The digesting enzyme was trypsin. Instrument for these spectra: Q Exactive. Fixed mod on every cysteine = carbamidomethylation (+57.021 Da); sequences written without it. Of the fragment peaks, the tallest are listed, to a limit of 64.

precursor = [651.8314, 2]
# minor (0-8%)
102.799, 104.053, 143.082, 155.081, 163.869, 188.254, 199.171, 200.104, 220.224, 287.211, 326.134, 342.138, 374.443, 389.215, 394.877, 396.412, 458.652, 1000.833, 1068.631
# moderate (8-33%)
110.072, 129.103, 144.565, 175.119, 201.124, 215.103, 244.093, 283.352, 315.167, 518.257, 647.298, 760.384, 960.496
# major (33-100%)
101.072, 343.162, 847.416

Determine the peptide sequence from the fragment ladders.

Neutral mass 1301.648 Da (precursor m/z 651.8314, 2+).

y series (read from the C-terminus; start 19.018, water plus a proton):
y1 175.119: +156.101 = R
y3 389.215: +214.096 = a gap that fits D + V (order open)
y4 518.257: +129.042 = E
y5 647.298: +129.041 = E
y6 760.384: +113.086 = L/I
y7 847.416: +87.032 = S
y8 960.496: +113.080 = L/I
Difference between MH+ and the last y ion: 342.16 = a gap of unknown composition

The b ladder begins at 1.007 (a proton) and is read from the N-terminus:
b2 215.103: +214.096 = a gap that fits D + V (order open)
b3 343.162: +128.059 = Q

The steps fix (214.096 Da)QLSLEE(214.096 Da)R, where a mass stands for residues that they leave open. I and L are not distinguished.

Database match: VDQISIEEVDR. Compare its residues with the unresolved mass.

214.096 = VD (calculated 214.095)
214.096 = VD (calculated 214.095)
The peptide's calculated mass is 1301.646 Da.

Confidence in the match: very high, 99%
Ions assigned: 847.416 y7, 101.072 immonium Q, 343.162 b3, 175.119 y1, 647.298 y5, 244.093 internal-DQ, 760.384 y6, 960.496 y8, 518.257 y4, 215.103 b2, 315.167 a3, 201.124 internal-IS, 326.134 b3-17, 389.215 y3